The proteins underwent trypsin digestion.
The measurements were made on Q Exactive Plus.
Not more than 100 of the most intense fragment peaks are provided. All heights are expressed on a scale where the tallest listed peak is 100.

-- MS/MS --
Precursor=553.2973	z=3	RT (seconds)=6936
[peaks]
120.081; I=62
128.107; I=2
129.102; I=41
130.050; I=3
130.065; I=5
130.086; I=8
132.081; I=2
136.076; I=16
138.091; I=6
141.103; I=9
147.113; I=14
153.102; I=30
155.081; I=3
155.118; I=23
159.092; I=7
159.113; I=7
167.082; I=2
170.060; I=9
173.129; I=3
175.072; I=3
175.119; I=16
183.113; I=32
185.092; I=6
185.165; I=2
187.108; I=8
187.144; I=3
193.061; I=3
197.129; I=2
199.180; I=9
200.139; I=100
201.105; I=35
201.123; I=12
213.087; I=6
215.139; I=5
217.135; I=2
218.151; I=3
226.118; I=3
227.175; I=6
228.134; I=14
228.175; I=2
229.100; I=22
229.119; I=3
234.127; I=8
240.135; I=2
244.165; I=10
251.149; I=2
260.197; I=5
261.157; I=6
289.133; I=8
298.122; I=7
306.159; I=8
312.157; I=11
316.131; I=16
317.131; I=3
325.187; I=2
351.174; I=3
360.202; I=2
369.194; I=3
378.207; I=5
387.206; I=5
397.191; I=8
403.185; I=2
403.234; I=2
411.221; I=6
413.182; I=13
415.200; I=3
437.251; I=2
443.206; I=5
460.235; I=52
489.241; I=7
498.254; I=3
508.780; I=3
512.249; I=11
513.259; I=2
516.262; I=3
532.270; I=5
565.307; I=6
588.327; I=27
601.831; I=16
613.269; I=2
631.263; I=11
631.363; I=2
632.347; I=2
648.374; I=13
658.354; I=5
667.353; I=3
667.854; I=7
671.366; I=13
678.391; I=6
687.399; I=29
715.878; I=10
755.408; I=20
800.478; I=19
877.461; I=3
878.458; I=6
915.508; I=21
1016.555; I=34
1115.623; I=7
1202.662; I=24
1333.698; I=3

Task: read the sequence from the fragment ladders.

The precursor has m/z 553.2973 and charge 3+, which gives a neutral mass of 1656.870 Da.

y ladder, read from the C-terminal end, beginning with water plus a proton (19.018):
y1 175.119: +156.101 = R
y2 306.159: +131.040 = M
y4 460.235: +154.076 = possibly G + P (order not shown)
y5 588.327: +128.092 = K
y6 687.399: +99.072 = V
y7 800.478: +113.079 = L/I
y8 915.508: +115.030 = D
y9 1016.555: +101.047 = T
y10 1115.623: +99.068 = V
y11 1202.662: +87.039 = S
y12 1333.698: +131.036 = M
MH+ minus the last y ion: 324.18 = unidentified residues

Stepping through the b ions from the N-terminus, beginning from a proton (1.007):
b2 228.134: +227.127 = possibly A + R, or L/I + N, or Q + V (order not shown)
b3 325.187: +97.053 = P

What the steps support is [gap 227.127]PMSVTDLVK[gap 154.076]MR; they leave the rest open. Leu and Ile weigh the same, so both are written L.

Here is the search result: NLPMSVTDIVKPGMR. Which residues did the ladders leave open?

NL weighs 227.127, for the gap of 227.127.
PG weighs 154.074, for the gap of 154.076.
Total: 1656.869 Da calculated, 1656.870 Da from the precursor.

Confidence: secure, 99%
Fragment annotation:
ion	m/z
y1	175.119
y2	306.159
y4	460.235
y5	588.327
y6	687.399
y7	800.478
y8	915.508
y9	1016.555
y9²⁺	508.780
y10	1115.623
y11	1202.662
y11²⁺	601.831
y12	1333.698
y12²⁺	667.353
y13²⁺	715.878
b2	228.134
b3	325.187
y2-NH3	289.133
y4-NH3	443.206
b13-H2O²⁺	667.854
a2	200.139
int PMS-H2O	298.122
int PMS	316.131
int SVTD	403.185
int PMSV	415.200